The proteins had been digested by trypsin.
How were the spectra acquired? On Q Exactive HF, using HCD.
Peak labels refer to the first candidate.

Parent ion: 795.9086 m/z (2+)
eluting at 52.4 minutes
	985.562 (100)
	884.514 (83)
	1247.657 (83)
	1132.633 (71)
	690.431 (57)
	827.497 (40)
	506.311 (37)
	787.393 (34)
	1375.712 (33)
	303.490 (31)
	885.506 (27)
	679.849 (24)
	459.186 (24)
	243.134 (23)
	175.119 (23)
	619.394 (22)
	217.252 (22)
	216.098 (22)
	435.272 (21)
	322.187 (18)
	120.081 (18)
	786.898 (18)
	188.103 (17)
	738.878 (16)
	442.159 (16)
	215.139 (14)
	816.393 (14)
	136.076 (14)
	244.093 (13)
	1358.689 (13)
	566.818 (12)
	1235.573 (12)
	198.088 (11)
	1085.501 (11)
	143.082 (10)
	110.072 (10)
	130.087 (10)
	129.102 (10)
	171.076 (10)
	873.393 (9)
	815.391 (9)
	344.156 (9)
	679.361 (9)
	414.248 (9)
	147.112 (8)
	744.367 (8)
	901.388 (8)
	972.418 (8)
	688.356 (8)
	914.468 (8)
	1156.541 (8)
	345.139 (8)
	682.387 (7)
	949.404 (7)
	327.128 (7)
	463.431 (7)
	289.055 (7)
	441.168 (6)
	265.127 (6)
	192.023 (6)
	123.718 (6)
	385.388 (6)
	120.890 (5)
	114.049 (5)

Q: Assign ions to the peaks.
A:
175.119: y1 +R
322.187: y2 +F
435.272: y3 +L
506.311: y4 +A
619.394: y5 +L
690.431: y6 +A
827.497: y7 +H
414.248: y7++
884.514: y8 +G
985.562: y9 +T
1132.633: y10 +F
566.818: y10++
1247.657: y11 +D
1375.712: y12 +Q
688.356: y12++
738.878: y13++ +T
216.098: b2 +NT
344.156: b3 +Q
459.186: b4 +D
901.388: b8
972.418: b9 +A
1085.501: b10 +L
1156.541: b11 +A
1358.689: y12-NH3
679.361: y12-H2O++
679.849: y12-NH3++
198.088: b2-H2O
327.128: b3-NH3
441.168: b4-H2O
442.159: b4-NH3
188.103: a2
786.898: parent-H2O++
787.393: parent-NH3++
244.093: internal QD
345.139: internal TQD
110.072: imm. H
120.081: imm. F

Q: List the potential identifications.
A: NTQDFTGHALALFR, probability 0.99

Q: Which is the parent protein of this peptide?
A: Rab GDP dissociation inhibitor (Gdi, Q24349), residues 180 to 193.